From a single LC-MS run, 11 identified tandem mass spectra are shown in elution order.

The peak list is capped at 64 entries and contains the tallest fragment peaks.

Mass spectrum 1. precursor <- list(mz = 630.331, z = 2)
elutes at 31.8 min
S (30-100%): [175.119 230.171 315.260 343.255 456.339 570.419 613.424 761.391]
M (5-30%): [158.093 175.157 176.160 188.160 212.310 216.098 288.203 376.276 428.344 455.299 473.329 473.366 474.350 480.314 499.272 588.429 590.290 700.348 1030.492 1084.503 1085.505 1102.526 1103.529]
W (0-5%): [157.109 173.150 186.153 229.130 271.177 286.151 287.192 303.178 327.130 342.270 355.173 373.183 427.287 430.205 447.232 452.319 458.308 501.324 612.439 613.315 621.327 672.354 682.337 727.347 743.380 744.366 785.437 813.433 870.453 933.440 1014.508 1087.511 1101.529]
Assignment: (+229.16)-PGDGGSLGSGAR
Confidence: very high
Elemental formula: C48[13C]4H87N16[15N]O19
Explained intensity: 40%
Measured neutral mass: 1258.647 Da
Peak identities:
ion	m/z
whole tag	230.17
y1	175.12
y9	761.39
b3	499.27
b6	700.35
y1-NH3	158.09
int(SGA)	216.10
a6	672.35
b6-H2O	682.34
b8	870.45
y9-H2O	743.38
y3-NH3	286.15
y2-NH3	229.13
y11	933.44
b5	613.32
y5-NH3	430.21
y5	447.23
y1-H2O	157.11
b7	813.43
y3	303.18
b10	1014.51
a7	785.44
y9-NH3	744.37
precursor-H2O++	621.33
y4-NH3	373.18

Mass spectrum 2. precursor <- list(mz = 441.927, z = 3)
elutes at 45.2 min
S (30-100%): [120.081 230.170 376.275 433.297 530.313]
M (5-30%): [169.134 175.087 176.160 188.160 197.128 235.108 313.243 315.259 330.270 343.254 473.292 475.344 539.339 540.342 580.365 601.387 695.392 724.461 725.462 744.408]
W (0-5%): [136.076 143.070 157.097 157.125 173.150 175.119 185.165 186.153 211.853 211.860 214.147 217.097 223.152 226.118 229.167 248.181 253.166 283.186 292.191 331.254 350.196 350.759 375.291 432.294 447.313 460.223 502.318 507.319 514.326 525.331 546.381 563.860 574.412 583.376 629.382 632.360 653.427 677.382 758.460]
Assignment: K(+229.16)DGVDFGK(+229.16)
Confidence: high
Elemental formula: C54[13C]8H100N12[15N]2O17
Explained intensity: 66%
Measured neutral mass: 1322.759 Da
Peak identities:
ion	m/z
whole tag	230.17
y2	433.30
F immonium	120.08
b3	530.31
y1	376.28
b2	473.29
a4	601.39
y3	580.37
y4	695.39
b5	744.41
a1	330.27
b4	629.38
a3	502.32
y4-H2O	677.38
int(GV)	157.10

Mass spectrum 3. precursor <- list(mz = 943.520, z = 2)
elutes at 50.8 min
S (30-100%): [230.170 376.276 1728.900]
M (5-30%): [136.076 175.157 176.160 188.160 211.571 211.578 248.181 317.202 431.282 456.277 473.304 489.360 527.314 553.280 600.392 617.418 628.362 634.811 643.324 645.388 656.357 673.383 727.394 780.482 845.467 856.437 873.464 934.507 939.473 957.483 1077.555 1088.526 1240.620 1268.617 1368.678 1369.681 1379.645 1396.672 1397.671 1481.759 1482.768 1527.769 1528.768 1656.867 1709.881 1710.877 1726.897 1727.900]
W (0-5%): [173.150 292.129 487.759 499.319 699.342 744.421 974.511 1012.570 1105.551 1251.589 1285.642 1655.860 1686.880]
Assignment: (+229.16)-SRAEAETMYQIK(+229.16) picked at isotope +1
Confidence: very high
Elemental formula: C76[13C]8H139N19[15N]2O25S
Explained intensity: 64%
Measured neutral mass: 1885.025 Da (M+1 peak)
Peak identities:
ion	m/z
whole tag	230.17
y1	376.28
y2	489.36
b6-NH3	856.44
b4	673.38
precursor-NH3++	934.51
b6	873.46
b4-NH3	656.36
Y immonium	136.08
b5-NH3	727.39
b10-NH3	1379.65
b2	473.30
a4	645.39
b7-NH3	957.48
b8++	553.28
a9	1240.62
y3	617.42
a8	1077.56
b10 13C	1397.67
b8-NH3	1088.53
b2-NH3	456.28
y4	780.48
a6	845.47
a10 13C	1369.68
b10	1396.67
b9	1268.62
b1	317.20
b3-NH3	527.31
y3-NH3	600.39
b9++	634.81
a10	1368.68
b9-NH3	1251.59
b8	1105.55
b7++	487.76
int(YQ)	292.13
y6	1012.57
b5	744.42
b7	974.51

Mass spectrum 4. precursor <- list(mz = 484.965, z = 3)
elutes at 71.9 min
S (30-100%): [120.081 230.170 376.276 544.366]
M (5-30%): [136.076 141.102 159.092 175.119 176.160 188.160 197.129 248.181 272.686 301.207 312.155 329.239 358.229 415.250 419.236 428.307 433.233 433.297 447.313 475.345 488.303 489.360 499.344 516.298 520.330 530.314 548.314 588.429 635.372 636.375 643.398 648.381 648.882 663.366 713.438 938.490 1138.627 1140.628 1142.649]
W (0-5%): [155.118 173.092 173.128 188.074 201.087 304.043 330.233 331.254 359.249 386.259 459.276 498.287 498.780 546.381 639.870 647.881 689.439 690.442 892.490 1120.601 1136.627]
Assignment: (+229.16)-QTALAELVK(+229.16) with a sodium ion in place of a proton (+21.982 Da) (unlocalised)
Confidence: high
Measured neutral mass: 1451.873 Da
Peak identities:
ion	m/z
y1	376.28
whole tag	230.17
b1	358.23
y2	475.35
y3	588.43
b4	643.40
b3	530.31
b2	459.28
y1-NH3	359.25
a1	330.23

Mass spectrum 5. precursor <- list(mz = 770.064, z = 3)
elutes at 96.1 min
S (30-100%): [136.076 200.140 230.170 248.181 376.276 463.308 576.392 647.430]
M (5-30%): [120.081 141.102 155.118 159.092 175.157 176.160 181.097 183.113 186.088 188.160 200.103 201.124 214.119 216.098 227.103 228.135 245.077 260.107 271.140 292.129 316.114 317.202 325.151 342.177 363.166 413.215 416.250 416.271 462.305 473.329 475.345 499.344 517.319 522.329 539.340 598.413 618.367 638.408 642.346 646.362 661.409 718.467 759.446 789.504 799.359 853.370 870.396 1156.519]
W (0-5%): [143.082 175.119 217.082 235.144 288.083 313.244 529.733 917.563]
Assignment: NINADEAAAMGAVYQAAALSK(+229.16)
Confidence: very high
Elemental formula: C96[13C]4H163N26[15N]O33S
Explained intensity: 68%
Measured neutral mass: 2307.170 Da
Peak identities:
ion	m/z
whole tag	230.17
y1	376.28
y2	463.31
Y immonium	136.08
y3	576.39
a2	200.14
y4	647.43
y5	718.47
b2	228.14
int(YQ)	292.13
y6	789.50
int(LS-H2O)	183.11
int(AMG)	260.11
int(NA)	186.09
b9	870.40
int(YQA)	363.17
b3-NH3	325.15
b3	342.18
int(QAA)	271.14
b9-NH3	853.37
int(ADE)	316.11
int(LS)	201.12
b8	799.36
b4	413.22
int(QA)	200.10
int(DE)	245.08
int(AAA)	214.12
int(AA)	143.08
int(DE-CO)	217.08
y7	917.56

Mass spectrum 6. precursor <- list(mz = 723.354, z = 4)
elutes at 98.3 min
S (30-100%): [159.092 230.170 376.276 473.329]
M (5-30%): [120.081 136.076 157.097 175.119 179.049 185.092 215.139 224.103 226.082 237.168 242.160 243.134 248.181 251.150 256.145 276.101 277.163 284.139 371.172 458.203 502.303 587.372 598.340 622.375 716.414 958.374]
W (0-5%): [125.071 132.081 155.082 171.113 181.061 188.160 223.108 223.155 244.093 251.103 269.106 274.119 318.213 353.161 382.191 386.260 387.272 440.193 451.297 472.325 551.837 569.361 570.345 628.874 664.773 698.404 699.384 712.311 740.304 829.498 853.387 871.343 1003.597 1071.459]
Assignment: SPWSMDENLMHISYEAGILENPK(+229.16)
Confidence: high
Elemental formula: C125[13C]4H197N30[15N]O40S2
Explained intensity: 73%
Measured neutral mass: 2889.387 Da
Peak identities:
ion	m/z
y2	473.33
y1	376.28
whole tag	230.17
W immonium	159.09
y2++	237.17
a2	157.10
y3	587.37
b2	185.09
Y immonium	136.08
b3	371.17
int(PW-CO)	256.15
int(PW)	284.14
y4	716.41
int(LE)	243.13
int(EN-H2O)	226.08
int(LE-CO)	215.14
b4	458.20
int(HI)	251.15
b4-H2O	440.19
b3-H2O	353.16
int(WS)	274.12
y3-NH3	570.35
int(MH)	269.11
y5	829.50
int(HI-CO)	223.16
int(SY-CO)	223.11
int(LMH)	382.19
b11++	664.77
y3-H2O	569.36
int(EN)	244.09
y4-H2O	698.40
y4-NH3	699.38
b12-H2O++	712.31
int(SY)	251.10
int(GI)	171.11

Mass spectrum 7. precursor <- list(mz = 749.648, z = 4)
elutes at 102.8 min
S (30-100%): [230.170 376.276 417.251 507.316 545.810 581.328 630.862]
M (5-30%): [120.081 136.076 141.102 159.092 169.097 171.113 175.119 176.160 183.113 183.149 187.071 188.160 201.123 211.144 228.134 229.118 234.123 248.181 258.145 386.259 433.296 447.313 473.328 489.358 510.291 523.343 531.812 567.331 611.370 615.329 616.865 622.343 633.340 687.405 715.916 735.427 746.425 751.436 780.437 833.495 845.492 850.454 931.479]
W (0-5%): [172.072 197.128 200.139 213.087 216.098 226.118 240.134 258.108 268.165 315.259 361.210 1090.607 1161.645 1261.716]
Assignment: (+229.16)-MK(+229.16)DWAAVLGEADDGNLDLDMK(+229.16) picked at isotope +1
Confidence: high
Elemental formula: C122[13C]12H215N28[15N]3O41S2
Explained intensity: 69%
Measured neutral mass: 2994.563 Da (M+1 peak)
Peak identities:
ion	m/z
whole tag	230.17
y1	376.28
b6++	581.33
b7++	630.86
y2	507.32
b3++	417.25
b5++	545.81
y3	622.34
b8++	687.41
y5	850.45
b10++	780.44
int(GE)	187.07
y4	735.43
int(LD-CO)	201.12
b9++	715.92
b4++	510.29
W immonium	159.09
b3	833.50
int(LD)	229.12
int(NL)	228.13
int(AV)	171.11
b5	1090.61
int(GEA)	258.11
b6	1161.65
b1	361.21
int(NL-CO)	200.14
int(GN)	172.07

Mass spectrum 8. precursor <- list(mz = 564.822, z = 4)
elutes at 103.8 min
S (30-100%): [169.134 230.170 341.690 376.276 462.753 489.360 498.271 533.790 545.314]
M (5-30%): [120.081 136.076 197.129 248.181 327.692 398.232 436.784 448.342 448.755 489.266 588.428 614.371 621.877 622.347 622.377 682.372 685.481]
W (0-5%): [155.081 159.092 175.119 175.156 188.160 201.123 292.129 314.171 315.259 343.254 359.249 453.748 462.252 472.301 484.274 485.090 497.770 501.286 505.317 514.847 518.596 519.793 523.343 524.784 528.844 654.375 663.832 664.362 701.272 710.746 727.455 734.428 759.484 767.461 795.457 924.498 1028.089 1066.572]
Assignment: (+229.16)-ISDHLEAAMEMIPVLK(+229.16) picked at isotope +1
Confidence: very high
Elemental formula: C95[13C]8H173N21[15N]2O28S2
Explained intensity: 79%
Measured neutral mass: 2255.259 Da (M+1 peak)
Peak identities:
ion	m/z
b7++	498.27
y2	489.36
b6++	462.75
b4++	341.69
y1	376.28
b8++	533.79
whole tag	230.17
int(PV-CO)	169.13
b3	545.31
b4	682.37
y4	685.48
b5++	398.23
y3	588.43
int(PV)	197.13
y9-NH3++	622.35
b7-H2O++	489.27
b10++	663.83
int(LEA)	314.17
b8-H2O++	524.78
b6	924.50
a5	767.46
y1-NH3	359.25
a1	315.26
a4	654.38
b1	343.25
b5	795.46
b8	1066.57
b6-H2O++	453.75
b4-H2O	664.36

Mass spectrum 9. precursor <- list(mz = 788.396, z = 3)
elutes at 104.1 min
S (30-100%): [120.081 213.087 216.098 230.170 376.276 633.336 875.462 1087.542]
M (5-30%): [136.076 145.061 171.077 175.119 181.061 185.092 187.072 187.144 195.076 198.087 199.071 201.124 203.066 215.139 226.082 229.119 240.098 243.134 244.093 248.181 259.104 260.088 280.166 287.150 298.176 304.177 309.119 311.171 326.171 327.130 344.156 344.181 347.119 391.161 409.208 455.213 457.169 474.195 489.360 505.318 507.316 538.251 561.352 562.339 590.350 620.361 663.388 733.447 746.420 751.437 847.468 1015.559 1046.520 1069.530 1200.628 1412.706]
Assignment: FRTIDIEPDIETLLSQQSGNS
Confidence: high
Elemental formula: C101H163N27O38
Explained intensity: 41%
Measured neutral mass: 2362.166 Da
Peak identities:
ion	m/z
b5	633.34
b9	1087.54
b7	875.46
F immonium	120.08
int(PDI)	326.17
b6	746.42
a7	847.47
b2-NH3	287.15
y2-NH3	203.07
b12-H2O	1412.71
int(DIEP)	455.21
y3-NH3	260.09
y3-H2O	259.10
b10	1200.63
y5-H2O	474.20
b2	304.18
b9-H2O	1069.53
int(SQQ)	344.16
y4-NH3	347.12
int(IET)	344.18

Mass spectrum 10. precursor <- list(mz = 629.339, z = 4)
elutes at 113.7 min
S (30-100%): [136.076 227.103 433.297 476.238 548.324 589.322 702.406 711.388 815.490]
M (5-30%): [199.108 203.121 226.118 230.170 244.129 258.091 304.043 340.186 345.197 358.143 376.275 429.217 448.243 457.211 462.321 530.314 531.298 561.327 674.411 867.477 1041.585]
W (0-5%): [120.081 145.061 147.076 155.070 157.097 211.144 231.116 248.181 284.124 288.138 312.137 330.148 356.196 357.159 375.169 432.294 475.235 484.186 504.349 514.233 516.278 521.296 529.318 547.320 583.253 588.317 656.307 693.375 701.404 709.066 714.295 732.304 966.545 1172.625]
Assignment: (+229.16)-DMIILPEMVGSMVGVYN(+0.98)GK(+229.16) picked at isotope +2
Confidence: high
Elemental formula: C106[13C]8H188N22[15N]2O32S3
Explained intensity: 90%
Measured neutral mass: 2513.327 Da (M+2 peak)
Peak identities:
ion	m/z
b3	589.32
y2	433.30
b4	702.41
Y immonium	136.08
y3	548.32
b5	815.49
b2	476.24
int(PE)	227.10
y4	711.39
whole tag	230.17
b1	345.20
a3	561.33
y1	376.28
int(PEM)	358.14
int(PE-CO)	199.11
b7	1041.59
a2	448.24
y3-H2O	530.31
a4	674.41
int(MV-CO)	203.12
y6	867.48
y3-NH3	531.30
int(VGS-H2O)	226.12
int(LPE)	340.19
int(VGS)	244.13
int(PEMV)	457.21
int(MV)	231.12
int(PEMVG)	514.23
int(MVGS)	375.17
b8	1172.63
int(VG)	157.10
y4++	356.20
int(LP)	211.14
y4-H2O	693.38
int(MVG)	288.14
int(GS)	145.06
y7	966.55

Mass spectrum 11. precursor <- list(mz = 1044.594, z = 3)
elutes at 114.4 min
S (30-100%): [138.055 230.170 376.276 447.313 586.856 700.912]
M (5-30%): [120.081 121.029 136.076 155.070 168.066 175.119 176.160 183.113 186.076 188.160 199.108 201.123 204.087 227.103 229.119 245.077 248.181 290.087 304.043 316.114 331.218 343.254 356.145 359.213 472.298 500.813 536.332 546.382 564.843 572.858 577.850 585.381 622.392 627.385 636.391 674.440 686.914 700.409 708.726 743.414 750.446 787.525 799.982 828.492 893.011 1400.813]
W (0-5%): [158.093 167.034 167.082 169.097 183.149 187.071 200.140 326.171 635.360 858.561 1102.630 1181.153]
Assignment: (+229.16)-LK(+229.16)NEGATVEVVGEMLDEAIQVAK(+229.16) picked at isotope +1
Confidence: very high
Elemental formula: C129[13C]12H239N30[15N]3O43S
Explained intensity: 59%
Measured neutral mass: 3130.760 Da (M+1 peak)
Peak identities:
ion	m/z
b9++	700.91
whole tag	230.17
y1	376.28
b7++	586.86
y2	447.31
b10++	750.45
b8++	636.39
b6++	536.33
b13++	893.01
b4++	472.30
y4	674.44
y3	546.38
b11++	799.98
b7-H2O++	577.85
y5	787.53
b9	1400.81
b12++	828.49
int(DEA)	316.11
b1	343.25
b8-H2O++	627.39
b5++	500.81
int(TV)	201.12
int(DE)	245.08
int(TV-H2O)	183.11
int(VE)	229.12
y6	858.56
int(EG)	187.07
y8	1102.63

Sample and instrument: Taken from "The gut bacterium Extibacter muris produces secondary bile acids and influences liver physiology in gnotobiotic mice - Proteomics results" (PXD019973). The biological source of the sample is Mus musculus. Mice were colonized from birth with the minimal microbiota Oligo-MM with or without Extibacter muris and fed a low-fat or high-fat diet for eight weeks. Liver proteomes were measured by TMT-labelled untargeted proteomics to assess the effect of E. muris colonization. Sample details: material: liver. The digest was prepared with trypsin. Data acquired on Q Exactive HF.